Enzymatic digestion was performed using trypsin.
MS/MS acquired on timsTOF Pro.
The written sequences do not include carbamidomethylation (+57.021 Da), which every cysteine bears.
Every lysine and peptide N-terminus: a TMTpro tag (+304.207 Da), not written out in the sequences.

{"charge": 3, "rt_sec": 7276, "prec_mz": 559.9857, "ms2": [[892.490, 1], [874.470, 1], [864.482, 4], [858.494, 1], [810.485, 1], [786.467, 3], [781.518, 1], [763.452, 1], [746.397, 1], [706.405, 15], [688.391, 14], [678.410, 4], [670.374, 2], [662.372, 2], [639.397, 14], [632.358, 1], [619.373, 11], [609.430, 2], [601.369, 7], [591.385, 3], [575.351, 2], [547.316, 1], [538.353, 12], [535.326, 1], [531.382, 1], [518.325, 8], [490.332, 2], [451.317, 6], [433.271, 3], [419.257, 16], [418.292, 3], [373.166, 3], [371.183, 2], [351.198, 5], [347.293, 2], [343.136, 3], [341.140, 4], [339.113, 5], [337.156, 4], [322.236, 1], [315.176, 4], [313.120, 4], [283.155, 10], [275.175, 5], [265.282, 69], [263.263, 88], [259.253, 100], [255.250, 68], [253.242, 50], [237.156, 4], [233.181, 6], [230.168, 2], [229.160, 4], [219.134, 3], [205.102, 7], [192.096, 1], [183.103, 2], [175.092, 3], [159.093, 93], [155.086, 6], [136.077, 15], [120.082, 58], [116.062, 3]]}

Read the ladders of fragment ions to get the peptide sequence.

Precursor m/z = 559.9857, charge = 3+, neutral mass = 1676.935 Da.

y ladder, starting at 19.018 for water plus a proton, read from the C-terminus:
y1 451.317: +432.299 = K(+304.21)
y2 538.353: +87.036 = S
y3 639.397: +101.044 = T
y4 786.467: +147.070 = F
Spacing between the final y ion and MH+: 891.48 = an unread stretch

b ions: N-terminus first, starting mass one proton (1.007):
b1 419.257: +418.250 = N with the terminal +304.21
b2 518.325: +99.068 = V
b3 619.373: +101.048 = T
b4 706.405: +87.032 = S
b5 892.490: +186.085 = W

Matched peptide: NVTSWFTSK. Calculated mass: 1676.938 Da.

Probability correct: 0.99
Explained peaks:
120.082 imm. F
159.093 imm. W
419.257 b1
451.317 y1
490.332 a2
518.325 b2
538.353 y2
619.373 b3
639.397 y3
678.410 a4
688.391 b4-18
706.405 b4
786.467 y4
874.470 b5-18
892.490 b5